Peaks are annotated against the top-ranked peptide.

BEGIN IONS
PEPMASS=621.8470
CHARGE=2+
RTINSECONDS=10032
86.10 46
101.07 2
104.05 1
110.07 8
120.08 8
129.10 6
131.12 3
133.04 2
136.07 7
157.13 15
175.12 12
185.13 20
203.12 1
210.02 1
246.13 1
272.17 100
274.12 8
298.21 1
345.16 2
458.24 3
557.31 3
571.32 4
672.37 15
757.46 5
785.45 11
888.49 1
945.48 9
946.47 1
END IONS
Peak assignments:
* 175.12 = y1 +R
* 272.17 = y2 +P
* 785.45 = y7
* 945.48 = y8 +C[Carbamidomethyl]
* 185.13 = b2 +LA
* 298.21 = b3 +L
* 458.24 = b4 +C[Carbamidomethyl]
* 672.37 = b6 +LT
* 157.13 = a2
* 246.13 = int(LC[Carbamidomethyl]-CO)
* 274.12 = int(LC[Carbamidomethyl])
* 345.16 = int(ALC[Carbamidomethyl])
* 86.10 = imm L/I
* 133.04 = imm C(cam)
Interpretation: LALC[Carbamidomethyl]LTAIDPR (firm, 99%)
Modified residues: carbamidomethylation on C4
Theoretical neutral mass: 1241.6802 Da
Precursor mass error: -0.6 ppm
Matched intensity: 83%
Source protein: Magnesium chelatase, subunit ChII (PP_3506, Q88H59)
Residues: 20-30

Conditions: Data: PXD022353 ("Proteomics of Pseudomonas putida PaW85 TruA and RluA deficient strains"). The sample under study is from Pseudomonas putida KT2440. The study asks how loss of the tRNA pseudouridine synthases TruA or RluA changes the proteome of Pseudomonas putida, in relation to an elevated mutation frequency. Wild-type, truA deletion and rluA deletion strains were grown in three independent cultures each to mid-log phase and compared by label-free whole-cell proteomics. The sample: strain: PaW85 (KT2440 isogenic); material: whole cells; genotype: wild type; medium: M9 glucose + casamino acids; time: mid-log phase. Proteins were digested with trypsin. Spectrometer: LTQ Orbitrap XL.